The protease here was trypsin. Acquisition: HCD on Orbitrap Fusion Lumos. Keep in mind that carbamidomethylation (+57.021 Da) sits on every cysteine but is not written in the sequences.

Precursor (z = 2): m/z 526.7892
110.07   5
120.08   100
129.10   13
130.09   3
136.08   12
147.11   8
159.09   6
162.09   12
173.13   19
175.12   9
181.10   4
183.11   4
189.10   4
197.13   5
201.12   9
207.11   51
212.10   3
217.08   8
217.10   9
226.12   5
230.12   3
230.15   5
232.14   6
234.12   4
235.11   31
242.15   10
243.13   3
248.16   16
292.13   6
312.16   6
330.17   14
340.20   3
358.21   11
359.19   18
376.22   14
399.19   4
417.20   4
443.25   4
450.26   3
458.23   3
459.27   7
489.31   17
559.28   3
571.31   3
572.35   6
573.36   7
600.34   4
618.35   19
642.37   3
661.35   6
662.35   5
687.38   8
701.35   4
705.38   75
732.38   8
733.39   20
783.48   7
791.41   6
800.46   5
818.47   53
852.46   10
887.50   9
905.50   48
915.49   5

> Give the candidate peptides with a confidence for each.
FSLSEIQTK
Match confidence: 99%

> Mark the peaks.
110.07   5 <?>
120.08   100 <imm. F>
129.10   13 <y1-H2O>
130.09   3 <y1-NH3>
136.08   12 <?>
147.11   8 <y1>
159.09   6 <?>
162.09   12 <?>
173.13   19 <int(SL-CO)>
175.12   9 <?>
181.10   4 <?>
183.11   4 <int(SL-H2O)>
189.10   4 <?>
197.13   5 <?>
201.12   9 <int(SL)>
207.11   51 <a2>
212.10   3 <int(QT-H2O)>
217.08   8 <?>
217.10   9 <b2-H2O>
226.12   5 <?>
230.12   3 <int(QT)>
230.15   5 <y2-H2O>
232.14   6 <?>
234.12   4 <?>
235.11   31 <b2>
242.15   10 <int(IQ)>
243.13   3 <int(EI)>
248.16   16 <y2>
292.13   6 <?>
312.16   6 <?>
330.17   14 <?>
340.20   3 <?>
358.21   11 <y3-H2O>
359.19   18 <y3-NH3>
376.22   14 <y3>
399.19   4 <?>
417.20   4 <int(SLSE)>
443.25   4 <?>
450.26   3 <?>
458.23   3 <int(SEIQ)>
459.27   7 <?>
489.31   17 <y4>
559.28   3 <?>
571.31   3 <?>
572.35   6 <?>
573.36   7 <?>
600.34   4 <y5-H2O>
618.35   19 <y5>
642.37   3 <?>
661.35   6 <?>
662.35   5 <?>
687.38   8 <y6-H2O>
701.35   4 <?>
705.38   75 <y6>
732.38   8 <?>
733.39   20 <?>
783.48   7 <?>
791.41   6 <?>
800.46   5 <y7-H2O>
818.47   53 <y7>
852.46   10 <?>
887.50   9 <y8-H2O>
905.50   48 <y8>
915.49   5 <?>